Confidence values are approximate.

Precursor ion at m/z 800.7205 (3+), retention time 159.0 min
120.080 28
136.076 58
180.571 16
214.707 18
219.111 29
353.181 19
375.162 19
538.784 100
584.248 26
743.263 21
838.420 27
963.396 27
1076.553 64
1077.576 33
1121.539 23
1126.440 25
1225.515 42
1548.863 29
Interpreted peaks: Y immonium (136.076), y10²⁺ (538.784), b5 (584.248), b8 (963.396), y10 (1076.553), b9 (1126.440), b10 (1225.515)
Rank 1: MDSHIYTDYVVPPSYDSLLGK, probability 90%
Mods: none
Explained intensity: 57%
Backbone bonds with an ion: 5 of 20
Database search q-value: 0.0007
Precursor neutral mass: 2399.140 Da

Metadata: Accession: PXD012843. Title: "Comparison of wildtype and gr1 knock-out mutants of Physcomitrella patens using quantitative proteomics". The material is from Physcomitrium patens. The protease used was trypsin. Instrument = Q Exactive; fragmentation = HCD.